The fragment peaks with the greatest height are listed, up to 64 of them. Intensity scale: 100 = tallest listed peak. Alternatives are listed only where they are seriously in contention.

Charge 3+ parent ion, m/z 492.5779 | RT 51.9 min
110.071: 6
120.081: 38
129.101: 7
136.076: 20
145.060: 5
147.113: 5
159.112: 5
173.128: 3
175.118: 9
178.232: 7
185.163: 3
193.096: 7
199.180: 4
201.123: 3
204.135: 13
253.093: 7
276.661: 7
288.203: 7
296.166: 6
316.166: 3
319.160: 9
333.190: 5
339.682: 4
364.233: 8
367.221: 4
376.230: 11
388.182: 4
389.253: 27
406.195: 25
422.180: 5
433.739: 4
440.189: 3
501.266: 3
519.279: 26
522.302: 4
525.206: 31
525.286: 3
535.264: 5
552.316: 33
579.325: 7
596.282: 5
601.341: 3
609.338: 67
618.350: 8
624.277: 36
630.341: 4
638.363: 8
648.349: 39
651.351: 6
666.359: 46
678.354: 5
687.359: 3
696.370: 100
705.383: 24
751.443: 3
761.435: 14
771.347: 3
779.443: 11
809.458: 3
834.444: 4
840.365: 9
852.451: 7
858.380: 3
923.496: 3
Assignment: DHSGQVFSVISN[Deamidated]GK, probability 99%
Modifications: deamidation on N12 | Elemental formula: C63H98N18O23 | Calculated monoisotopic mass: 1474.7052 Da | Error: +4.5 ppm | Matched intensity: 34% | Bond coverage: 10 of 13
Explained peaks: 110.071 -> H immonium | 120.081 -> F immonium | 129.101 -> y(1)-H2O | 147.113 -> y(1) | 204.135 -> y(2) | 253.093 -> b(2) | 319.160 -> y(3) | 388.182 -> y(4)-H2O | 406.195 -> y(4) | 501.266 -> y(5)-H2O | 519.279 -> y(5) | 525.206 -> b(5) | 596.282 -> a(6) | 618.350 -> y(6) | 624.277 -> b(6) | 705.383 -> y(7) | 771.347 -> b(7) | 834.444 -> y(8)-H2O | 840.365 -> b(8)-H2O | 852.451 -> y(8) | 858.380 -> b(8)

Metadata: The protease used was trypsin. Instrument = Orbitrap Fusion Lumos; fragmentation = HCD.